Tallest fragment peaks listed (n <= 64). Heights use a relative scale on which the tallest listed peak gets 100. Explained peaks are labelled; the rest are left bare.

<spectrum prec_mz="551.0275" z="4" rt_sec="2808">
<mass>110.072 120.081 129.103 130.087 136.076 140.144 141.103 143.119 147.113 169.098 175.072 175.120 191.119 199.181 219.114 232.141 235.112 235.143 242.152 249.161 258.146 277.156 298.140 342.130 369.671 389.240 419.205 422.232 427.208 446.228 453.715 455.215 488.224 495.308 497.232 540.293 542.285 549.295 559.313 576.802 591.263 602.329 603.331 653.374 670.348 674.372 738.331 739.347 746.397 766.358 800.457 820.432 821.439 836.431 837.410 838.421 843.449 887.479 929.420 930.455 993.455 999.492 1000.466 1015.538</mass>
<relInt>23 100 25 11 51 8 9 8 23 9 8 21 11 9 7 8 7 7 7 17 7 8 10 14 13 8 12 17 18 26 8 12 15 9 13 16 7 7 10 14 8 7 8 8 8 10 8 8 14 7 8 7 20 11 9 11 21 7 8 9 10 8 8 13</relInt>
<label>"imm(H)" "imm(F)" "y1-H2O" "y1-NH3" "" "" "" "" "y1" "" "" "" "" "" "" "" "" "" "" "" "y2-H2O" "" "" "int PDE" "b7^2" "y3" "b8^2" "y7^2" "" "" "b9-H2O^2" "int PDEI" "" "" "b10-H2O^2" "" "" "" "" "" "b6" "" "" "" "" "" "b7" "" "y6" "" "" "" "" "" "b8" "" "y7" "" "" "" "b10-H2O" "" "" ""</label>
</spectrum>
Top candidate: GTHSHAFVSSFLSPDEIIEK
Reliability: 90%
PTMs: none | Elemental formula: C99H149N25O32 | Monoisotopic mass: 2200.0800 Da | Error: +0.4 ppm | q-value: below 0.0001 | Precursor neutral mass: 2200.081 Da | Stretches of unproven order: G1-A6, S9-S13, D15-I17, I18-E19

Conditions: The digestion used trypsin. The method of fragmentation was HCD.